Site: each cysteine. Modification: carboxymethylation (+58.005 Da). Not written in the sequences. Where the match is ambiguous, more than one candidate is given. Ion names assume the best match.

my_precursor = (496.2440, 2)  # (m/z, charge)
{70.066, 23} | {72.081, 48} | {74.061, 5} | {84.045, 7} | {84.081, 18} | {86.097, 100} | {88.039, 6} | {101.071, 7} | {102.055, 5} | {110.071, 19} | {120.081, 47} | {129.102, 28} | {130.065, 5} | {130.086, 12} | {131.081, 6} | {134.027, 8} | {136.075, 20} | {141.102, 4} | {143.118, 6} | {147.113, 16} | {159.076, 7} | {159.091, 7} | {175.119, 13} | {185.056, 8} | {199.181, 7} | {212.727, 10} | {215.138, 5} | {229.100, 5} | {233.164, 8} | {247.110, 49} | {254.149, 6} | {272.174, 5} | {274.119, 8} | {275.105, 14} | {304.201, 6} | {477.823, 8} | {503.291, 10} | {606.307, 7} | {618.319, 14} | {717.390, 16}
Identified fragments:
175.12	y1 +R
503.29	y4 +QSL
618.32	y5 +D
717.39	y6 +V
275.11	b2 +CL
134.03	a1
247.11	a2
72.08	Imm-V
84.05	Imm-Q-NH3
86.10	Imm-L/I
88.04	Imm-D
101.07	Imm-Q
Proposed sequence: CLVDQSLR, more likely than not, 65%

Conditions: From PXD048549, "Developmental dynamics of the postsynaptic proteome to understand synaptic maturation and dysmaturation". Organisms in this study: Callithrix jacchus and Mus musculus. Sample conditions: health: normal; time: adult; extract: postsynaptic density fraction. Protease: trypsin. Fragment spectra were generated by HCD and measured on Q Exactive HF-X.